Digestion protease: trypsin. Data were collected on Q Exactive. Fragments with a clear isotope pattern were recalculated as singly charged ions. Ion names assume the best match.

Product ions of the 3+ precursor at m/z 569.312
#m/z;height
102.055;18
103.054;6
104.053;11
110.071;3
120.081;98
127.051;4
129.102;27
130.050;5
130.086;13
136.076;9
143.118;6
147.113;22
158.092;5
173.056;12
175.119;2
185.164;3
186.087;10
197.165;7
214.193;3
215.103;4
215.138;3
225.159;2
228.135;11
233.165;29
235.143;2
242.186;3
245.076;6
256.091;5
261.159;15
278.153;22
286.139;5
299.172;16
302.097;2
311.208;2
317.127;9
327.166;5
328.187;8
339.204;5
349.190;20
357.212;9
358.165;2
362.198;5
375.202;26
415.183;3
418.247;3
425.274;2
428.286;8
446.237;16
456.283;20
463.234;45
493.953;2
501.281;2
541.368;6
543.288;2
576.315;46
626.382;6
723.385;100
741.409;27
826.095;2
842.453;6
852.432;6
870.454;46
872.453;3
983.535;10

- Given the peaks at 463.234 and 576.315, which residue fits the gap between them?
  A difference of 113.081 is observed; it matches leucine or isoleucine (L/I), residue mass 113.084.

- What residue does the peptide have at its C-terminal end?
  Lysine, symbol K.

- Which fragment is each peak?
  * 102.055 = immonium E
* 104.053 = immonium M
* 120.081 = immonium F
* 129.102 = y1-H2O
* 130.086 = y1-NH3
* 147.113 = y1
* 158.092 = NA-CO internal
* 173.056 = GD internal
* 186.087 = NA internal
* 214.193 = a2
* 215.103 = DV internal
* 225.159 = b2-NH3
* 228.135 = IN internal
* 233.165 = IF-CO internal
* 242.186 = b2
* 245.076 = DE internal
* 261.159 = IF internal
* 278.153 = y2
* 286.139 = IGD internal
* 299.172 = INA internal
* 302.097 = GDE internal
* 317.127 = NAM internal
* 328.187 = LDV internal
* 339.204 = b3-H2O
* 349.190 = y3
* 357.212 = b3
* 362.198 = y6²⁺
* 375.202 = FIN internal
* 415.183 = IGDE internal
* 428.286 = a4
* 446.237 = FINA internal
* 456.283 = b4
* 463.234 = y4
* 576.315 = y5
* 626.382 = b6
* 723.385 = y6
* 741.409 = b7
* 870.454 = b8
* 983.535 = b9

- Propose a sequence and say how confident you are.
  #1 KLDVIGDEIFINAMK, probability 99%

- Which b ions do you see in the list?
  b2, b3, b4, b6, b7, b8 and b9.

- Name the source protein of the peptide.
  Fructose-1,6-bisphosphatase (DASC09_026100, A0AAV5QLR1, Saccharomycopsis crataegensis), residues 82 to 96.

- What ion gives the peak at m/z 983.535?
  At m/z 983.535: b9, corresponding to the first 9 residues (KLDVIGDEI), charge 1+.